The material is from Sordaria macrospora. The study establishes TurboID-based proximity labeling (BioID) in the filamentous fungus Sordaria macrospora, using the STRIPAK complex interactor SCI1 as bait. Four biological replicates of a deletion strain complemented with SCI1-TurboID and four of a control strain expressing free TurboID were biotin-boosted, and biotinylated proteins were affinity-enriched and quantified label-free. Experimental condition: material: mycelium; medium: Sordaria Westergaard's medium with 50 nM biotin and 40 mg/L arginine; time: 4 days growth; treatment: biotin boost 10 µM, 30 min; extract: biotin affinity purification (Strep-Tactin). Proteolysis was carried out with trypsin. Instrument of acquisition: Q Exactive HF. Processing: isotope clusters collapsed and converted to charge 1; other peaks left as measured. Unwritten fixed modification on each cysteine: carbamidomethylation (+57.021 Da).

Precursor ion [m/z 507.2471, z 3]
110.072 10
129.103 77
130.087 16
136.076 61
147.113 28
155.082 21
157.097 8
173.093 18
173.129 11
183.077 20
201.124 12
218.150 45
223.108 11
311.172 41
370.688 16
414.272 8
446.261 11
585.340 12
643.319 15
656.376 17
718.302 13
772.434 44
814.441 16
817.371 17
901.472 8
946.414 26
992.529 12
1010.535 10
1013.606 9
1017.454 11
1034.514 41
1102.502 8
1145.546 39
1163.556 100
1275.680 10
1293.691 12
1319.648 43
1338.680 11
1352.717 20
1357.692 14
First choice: EAGVETSREDVEAK
Confidence: fairly high
Matched intensity: 50%
Bonds covered: 6 of 13
Source protein: Elongation factor 3 (SMACR_03040, A0A8S8ZNZ7)
Measured neutral mass: 1518.719 Da
Residues whose order the peaks leave open: E1-A2, G3-V4, T6-D10, V11-E12
Matched peaks: 129.103 -> y1-H2O, 130.087 -> y1-NH3, 147.113 -> y1, 157.097 -> internal GV, 173.093 -> a2, 183.077 -> b2-H2O, 201.124 -> y2-NH3, 218.150 -> y2, 446.261 -> y4, 1034.514 -> y9, 1145.546 -> y10-H2O, 1163.556 -> y10, 1319.648 -> y12